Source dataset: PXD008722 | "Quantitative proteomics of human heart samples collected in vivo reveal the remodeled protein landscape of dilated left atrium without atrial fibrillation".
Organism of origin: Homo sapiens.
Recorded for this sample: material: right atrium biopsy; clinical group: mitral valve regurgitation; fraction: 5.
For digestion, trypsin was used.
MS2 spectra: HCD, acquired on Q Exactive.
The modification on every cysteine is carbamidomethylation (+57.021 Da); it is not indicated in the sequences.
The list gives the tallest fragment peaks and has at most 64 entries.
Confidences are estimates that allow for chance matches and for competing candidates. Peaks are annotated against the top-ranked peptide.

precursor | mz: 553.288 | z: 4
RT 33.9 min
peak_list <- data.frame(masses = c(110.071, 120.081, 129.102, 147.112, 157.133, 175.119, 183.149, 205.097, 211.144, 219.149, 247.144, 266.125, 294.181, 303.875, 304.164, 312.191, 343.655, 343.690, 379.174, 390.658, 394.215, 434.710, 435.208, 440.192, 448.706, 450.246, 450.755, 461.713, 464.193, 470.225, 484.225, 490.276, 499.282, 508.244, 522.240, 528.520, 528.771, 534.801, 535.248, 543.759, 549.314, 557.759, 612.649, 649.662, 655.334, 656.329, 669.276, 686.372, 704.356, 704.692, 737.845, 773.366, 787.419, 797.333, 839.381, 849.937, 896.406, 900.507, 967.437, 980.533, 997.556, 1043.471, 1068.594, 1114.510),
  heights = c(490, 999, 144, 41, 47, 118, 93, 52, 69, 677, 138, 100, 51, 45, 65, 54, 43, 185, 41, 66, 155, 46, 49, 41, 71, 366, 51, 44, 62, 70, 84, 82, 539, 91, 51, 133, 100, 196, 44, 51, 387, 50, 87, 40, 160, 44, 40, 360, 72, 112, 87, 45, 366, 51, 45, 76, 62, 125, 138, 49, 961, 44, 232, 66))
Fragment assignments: 175.12 is y1 | 450.25 is y3 | 549.31 is y4 | 686.37 is y5 | 343.69 is y5 2+ | 787.42 is y6 | 394.22 is y6 2+ | 900.51 is y7 | 450.76 is y7 2+ | 997.56 is y8 | 499.28 is y8 2+ | 1068.59 is y9 | 534.80 is y9 2+ | 849.94 is y14 2+ | 612.65 is y15 3+ | 655.33 is y17 3+ | 704.36 is y18 3+ | 528.52 is y18 4+ | 247.14 is b2 | 304.16 is b3 | 1043.47 is b9 | 522.24 is b9 2+ | 980.53 is y8-NH3 | 490.28 is y8-H2O 2+ | 219.15 is a2 | 183.15 is internal PL-CO | 205.10 is internal FG | 211.14 is internal PL | 266.13 is internal GAH | 294.18 is internal PLT-H2O | 312.19 is internal PLT | 110.07 is imm(H) | 120.08 is imm(F) | 528.77 is y18 4+ M+1 | 704.69 is y18 3+ M+1
Top hit: VFGAHKDCQVAPLTHVFQR, near certain
Modified residues: only the fixed ones
Matched intensity: 82%
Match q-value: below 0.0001
Protein: Tripartite motif-containing protein 55 (TRIM55, Q9BYV6)
Protein's organism: Homo sapiens
Precursor neutral mass: 2209.123 Da
Order not shown by the fragments: K6-Q9, F17-Q18